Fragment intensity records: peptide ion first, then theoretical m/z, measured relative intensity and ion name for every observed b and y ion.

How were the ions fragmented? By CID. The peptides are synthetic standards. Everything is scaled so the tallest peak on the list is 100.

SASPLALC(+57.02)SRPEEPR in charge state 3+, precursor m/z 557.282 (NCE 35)
159.076(1) [b2];175.119(1) [y1];201.111(1) [y3²⁺];246.108(6) [b3];265.632(1) [y4²⁺];272.172(10) [y2];
314.158(2) [y5²⁺];343.161(1) [b4];392.209(1) [y6²⁺];401.214(1) [y3];435.725(3) [y7²⁺];456.245(2) [b5];
515.740(10) [y8²⁺];522.269(18) [b10²⁺];527.282(3) [b6];530.257(3) [y4];570.795(1) [b11²⁺];572.282(11) [y9²⁺];
607.801(15) [y10²⁺];627.310(10) [y5];635.316(1) [b12²⁺];640.366(1) [b7];664.343(8) [y11²⁺];699.838(5) [b13²⁺];
712.869(100) [y12²⁺];748.364(1) [b14²⁺];756.385(74) [y13²⁺];783.411(1) [y6];791.904(1) [y14²⁺];800.397(1) [b8];
870.443(1) [y7];887.429(1) [b9];1030.474(1) [y8];1043.530(1) [b10];1143.557(1) [y9];1424.731(1) [y12]

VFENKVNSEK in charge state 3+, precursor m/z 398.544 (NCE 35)
138.581(1) [y2²⁺];147.113(2) [y1];239.119(1) [y4²⁺];247.144(58) [b2];276.155(1) [y2];288.653(2) [y5²⁺];
359.200(3) [b6²⁺];363.187(4) [y3];376.187(4) [b3];459.738(1) [b8²⁺];474.243(100) [y8²⁺];477.230(13) [y4];
490.230(2) [b4];524.259(1) [b9²⁺];576.299(6) [y5];618.325(2) [b5];704.394(2) [y6];717.393(1) [b6];
818.437(1) [y7];831.436(1) [b7];918.468(1) [b8]

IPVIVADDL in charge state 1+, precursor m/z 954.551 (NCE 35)
310.213(20) [b3];362.156(1) [y3];423.297(19) [b4];433.193(3) [y4];522.365(35) [b5];532.261(7) [y5];
593.402(22) [b6];645.345(15) [y6];708.429(50) [b7];744.414(1) [y7];823.456(100) [b8];841.467(10) [y8]